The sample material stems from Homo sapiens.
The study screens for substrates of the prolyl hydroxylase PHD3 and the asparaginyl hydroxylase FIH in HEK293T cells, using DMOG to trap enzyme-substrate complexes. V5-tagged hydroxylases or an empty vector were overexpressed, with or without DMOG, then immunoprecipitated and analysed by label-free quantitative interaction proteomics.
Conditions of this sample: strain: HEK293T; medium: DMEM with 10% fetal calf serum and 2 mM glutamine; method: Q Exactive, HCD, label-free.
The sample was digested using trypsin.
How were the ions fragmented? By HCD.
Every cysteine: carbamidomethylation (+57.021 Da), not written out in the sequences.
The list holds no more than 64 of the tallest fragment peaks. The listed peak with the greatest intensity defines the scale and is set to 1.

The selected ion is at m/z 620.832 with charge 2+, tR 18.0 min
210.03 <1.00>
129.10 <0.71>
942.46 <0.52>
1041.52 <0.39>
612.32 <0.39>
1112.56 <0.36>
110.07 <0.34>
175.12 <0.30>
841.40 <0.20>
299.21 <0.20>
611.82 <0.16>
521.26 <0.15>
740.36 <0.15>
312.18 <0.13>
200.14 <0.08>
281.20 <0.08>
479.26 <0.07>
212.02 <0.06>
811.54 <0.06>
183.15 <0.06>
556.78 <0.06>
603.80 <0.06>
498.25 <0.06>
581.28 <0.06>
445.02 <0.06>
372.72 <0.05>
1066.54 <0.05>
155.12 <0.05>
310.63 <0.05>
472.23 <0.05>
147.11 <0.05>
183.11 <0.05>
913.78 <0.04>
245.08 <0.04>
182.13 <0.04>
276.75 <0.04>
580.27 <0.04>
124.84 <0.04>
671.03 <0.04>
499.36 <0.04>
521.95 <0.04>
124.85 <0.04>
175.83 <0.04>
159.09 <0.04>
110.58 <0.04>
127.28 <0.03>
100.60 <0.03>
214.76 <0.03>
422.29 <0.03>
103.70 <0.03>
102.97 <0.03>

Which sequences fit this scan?
KAVTTNQWHR
Estimated probability: 99%

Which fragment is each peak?
110.07 (H immonium); 159.09 (W immonium); 175.12 (y1); 182.13 (b2-H2O); 183.11 (b2-NH3); 200.14 (b2); 281.20 (b3-H2O); 299.21 (b3); 312.18 (y2); 498.25 (y3); 521.26 (y8(2+)); 556.78 (y9(2+)); 611.82 (p-H2O(2+)); 612.32 (p-NH3(2+)); 740.36 (y5); 841.40 (y6); 942.46 (y7); 1041.52 (y8); 1066.54 (b9); 1112.56 (y9)

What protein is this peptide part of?
SEC23-interacting protein (SEC23IP, Q9Y6Y8), residues 372 to 381.